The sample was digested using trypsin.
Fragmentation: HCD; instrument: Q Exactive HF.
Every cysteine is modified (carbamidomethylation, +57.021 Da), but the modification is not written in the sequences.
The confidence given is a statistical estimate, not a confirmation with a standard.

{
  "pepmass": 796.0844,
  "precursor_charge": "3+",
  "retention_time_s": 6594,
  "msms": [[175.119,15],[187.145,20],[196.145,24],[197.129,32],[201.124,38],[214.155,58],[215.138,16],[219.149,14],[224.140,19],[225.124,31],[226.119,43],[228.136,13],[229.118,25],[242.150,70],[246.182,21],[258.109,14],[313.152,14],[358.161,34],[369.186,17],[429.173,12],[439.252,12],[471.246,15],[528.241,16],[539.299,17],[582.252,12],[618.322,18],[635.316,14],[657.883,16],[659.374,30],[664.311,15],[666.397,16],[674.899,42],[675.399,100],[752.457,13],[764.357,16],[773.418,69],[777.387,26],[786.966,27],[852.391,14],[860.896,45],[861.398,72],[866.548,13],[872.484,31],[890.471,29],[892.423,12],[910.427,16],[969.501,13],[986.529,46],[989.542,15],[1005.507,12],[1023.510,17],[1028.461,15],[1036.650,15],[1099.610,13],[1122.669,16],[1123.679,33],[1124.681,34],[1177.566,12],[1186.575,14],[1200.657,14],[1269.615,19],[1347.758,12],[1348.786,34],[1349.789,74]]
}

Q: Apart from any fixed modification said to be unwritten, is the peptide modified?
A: No, nothing to report.

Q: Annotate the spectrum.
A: 214.155 = a2 | 224.140 = b2-H2O | 225.124 = b2-NH3 | 242.150 = b2 | 246.182 = y2 | 429.173 = int. NGQE | 635.316 = b11-H2O++ | 659.374 = y6 | 773.418 = y7 | 872.484 = y8 | 892.423 = b8-H2O | 910.427 = b8 | 969.501 = y9-NH3 | 986.529 = y9 | 1005.507 = b9-H2O | 1023.510 = b9 | 1099.610 = y10 | 1186.575 = b10 | 1200.657 = y11 | 1269.615 = b11-H2O

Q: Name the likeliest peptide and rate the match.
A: LQESEVHSIYTLNVNGQEVVK [0.99]

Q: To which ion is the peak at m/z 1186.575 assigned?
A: m/z 1186.575 is labelled b10, which refers to the first 10 residues (LQESEVHSIY), charge 1+.

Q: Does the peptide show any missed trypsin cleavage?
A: None present.